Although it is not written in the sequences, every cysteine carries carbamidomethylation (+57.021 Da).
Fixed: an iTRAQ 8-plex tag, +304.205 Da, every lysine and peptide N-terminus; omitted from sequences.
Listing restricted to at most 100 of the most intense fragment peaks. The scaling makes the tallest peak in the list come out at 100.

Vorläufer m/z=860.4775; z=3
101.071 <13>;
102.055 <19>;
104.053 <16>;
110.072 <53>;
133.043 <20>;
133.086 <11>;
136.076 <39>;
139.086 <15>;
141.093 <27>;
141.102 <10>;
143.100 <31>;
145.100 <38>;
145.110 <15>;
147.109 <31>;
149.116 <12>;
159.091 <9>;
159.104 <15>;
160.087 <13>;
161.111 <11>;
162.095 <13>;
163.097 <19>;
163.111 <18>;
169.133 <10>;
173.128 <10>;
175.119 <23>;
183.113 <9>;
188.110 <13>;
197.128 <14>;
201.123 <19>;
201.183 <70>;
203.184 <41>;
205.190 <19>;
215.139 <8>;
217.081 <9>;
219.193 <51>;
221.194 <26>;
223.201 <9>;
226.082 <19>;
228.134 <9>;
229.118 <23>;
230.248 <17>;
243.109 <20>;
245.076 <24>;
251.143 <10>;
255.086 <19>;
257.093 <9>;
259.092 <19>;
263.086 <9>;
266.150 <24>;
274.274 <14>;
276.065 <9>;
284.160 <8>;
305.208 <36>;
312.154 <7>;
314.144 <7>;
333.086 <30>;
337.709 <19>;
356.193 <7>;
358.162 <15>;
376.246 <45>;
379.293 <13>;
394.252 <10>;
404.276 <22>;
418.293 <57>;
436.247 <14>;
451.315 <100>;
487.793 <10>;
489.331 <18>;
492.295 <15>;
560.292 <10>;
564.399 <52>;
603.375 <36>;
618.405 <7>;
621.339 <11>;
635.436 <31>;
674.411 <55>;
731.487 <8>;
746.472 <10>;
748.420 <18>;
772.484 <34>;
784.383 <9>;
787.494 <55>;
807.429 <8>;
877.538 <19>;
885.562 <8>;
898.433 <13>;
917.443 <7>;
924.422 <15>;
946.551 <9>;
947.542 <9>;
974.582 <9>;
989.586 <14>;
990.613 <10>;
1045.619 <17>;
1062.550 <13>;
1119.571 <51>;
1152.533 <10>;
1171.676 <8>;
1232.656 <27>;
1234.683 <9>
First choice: ALNALCDGLIDELNQALK, probability 99%
Chemical formula: C98[13C]14H191N29[15N]2O35S | Mass error: -5.5 ppm | Intensity explained: 32% | From protein: Enoyl-CoA hydratase, mitochondrial (ECHS1, P30084) | Precursor neutral mass: 2578.411 Da | Order taken from the database: C6-D7, D11-E12, N14-Q15
Peak annotations:
451.315  y1
787.494  b5
674.411  b4
564.399  y2
1119.571  b8
376.246  b1
603.375  b3
635.436  y3
333.086  int CDG
1232.656  b9
133.043  immonium C(cam)
877.538  y5
102.055  immonium E
489.331  b2
358.162  int IDE
1062.550  b7
101.071  immonium Q
990.613  y6
746.472  y4-NH3
1234.683  y8
356.193  int LNQ
618.405  y3-NH3
314.144  int NQA

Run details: Sample from Homo sapiens. Conditions of this sample: material: uterosacral ligament connective tissue. Proteins were proteolysed with trypsin. Spectra were acquired on Q Exactive.